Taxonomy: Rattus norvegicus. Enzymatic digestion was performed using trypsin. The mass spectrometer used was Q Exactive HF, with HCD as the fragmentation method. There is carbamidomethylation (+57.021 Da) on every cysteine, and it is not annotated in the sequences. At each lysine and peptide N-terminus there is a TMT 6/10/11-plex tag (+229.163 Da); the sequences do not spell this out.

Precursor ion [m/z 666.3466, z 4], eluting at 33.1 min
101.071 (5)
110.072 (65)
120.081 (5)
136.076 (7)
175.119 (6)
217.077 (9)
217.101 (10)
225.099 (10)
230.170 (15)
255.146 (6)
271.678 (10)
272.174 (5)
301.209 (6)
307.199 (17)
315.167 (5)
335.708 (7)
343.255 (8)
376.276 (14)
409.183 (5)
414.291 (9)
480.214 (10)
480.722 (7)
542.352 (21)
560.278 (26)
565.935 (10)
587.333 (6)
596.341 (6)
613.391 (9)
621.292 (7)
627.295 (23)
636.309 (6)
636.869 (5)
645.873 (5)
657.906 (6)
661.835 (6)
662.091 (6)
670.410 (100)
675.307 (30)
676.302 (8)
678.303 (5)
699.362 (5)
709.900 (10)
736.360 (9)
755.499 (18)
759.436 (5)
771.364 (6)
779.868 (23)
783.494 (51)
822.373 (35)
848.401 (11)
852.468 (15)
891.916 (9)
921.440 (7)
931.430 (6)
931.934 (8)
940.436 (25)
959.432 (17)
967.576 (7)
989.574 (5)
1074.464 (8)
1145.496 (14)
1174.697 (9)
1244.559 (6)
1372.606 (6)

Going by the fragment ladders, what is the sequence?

Precursor: m/z 666.3466; charge: 4+; neutral mass: 2661.357 Da.

Here is the y series, read from the C-terminus and starting from water plus a proton (19.018):
y1 175.119: +156.101 = R
y2 272.174: +97.055 = P
y? 560.278: +288.104 = possibly C(+57.02) + Q (order not shown)
y? 675.307: +115.029 = D
y? 822.373: +147.066 = F
y? 959.432: +137.059 = H
y? 1074.464: +115.032 = D
y? 1145.496: +71.032 = A
y? 1244.559: +99.063 = V
y? 1372.606: +128.047 = Q
From the final y ion to the whole peptide (MH+): 1289.76 = a gap that this step does not resolve

Stepping through the b ions from the N-terminus, beginning from a proton (1.007):
b1 301.209: +300.202 = A with the terminal +229.16
b2 414.291: +113.082 = L/I
b3 542.352: +128.061 = Q
b4 613.391: +71.039 = A
b5 670.410: +57.019 = G
b6 783.494: +113.084 = L/I
b8 967.576: +184.082 = possibly P + S (order not shown)

b 967.576 plus y 1372.606 differs from the neutral mass plus two protons by 323.19 = a gap that this step does not resolve

Reading, N- to C-terminus: ALQAGL[gap 184.082][gap 323.19]QVADHFD[gap 288.104]PR (unresolved stretches are given as masses). Read L as L or I.

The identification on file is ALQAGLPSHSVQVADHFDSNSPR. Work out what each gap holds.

184.082: PS, 184.085 by calculation
323.19: HSV, 323.159 by calculation
288.104: SNS, 288.107 by calculation
Calculated mass 2661.346 Da; observed 2661.357 Da.

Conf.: near certain
Fragment matches:
670.41,b5
110.07,immonium H
783.49,b6
822.37,y7
675.31,y6
560.28,y5
940.44,y17(2+)
627.30,y17(3+)
779.87,y14(2+)
542.35,b3
755.50,a6
959.43,y8
852.47,b15(2+)
230.17,intact tag
1145.50,y10
848.40,y15(2+)
709.90,b12(2+)
225.10,int(SH)
480.21,y8(2+)
565.94,y15(3+)
736.36,y13(2+)
414.29,b2
891.92,y16(2+)
613.39,b4
1074.46,y9
931.93,y17-NH3(2+)
967.58,b8
175.12,y1
636.31,int(PSHSVQ)
255.15,y2-NH3
662.09,parent-NH3(4+)
931.43,y17-H2O(2+)
1244.56,y11
771.36,y14-NH3(2+)
596.34,b10(2+)
301.21,b1
587.33,b10-H2O(2+)
1372.61,y12
661.84,parent-H2O(4+)
678.30,y12-NH3(2+)
272.17,y2
101.07,immonium Q
315.17,int(SVQ)
759.44,b13(2+)
120.08,immonium F
636.87,b11-H2O(2+)
645.87,b11(2+)
409.18,int(PSHS)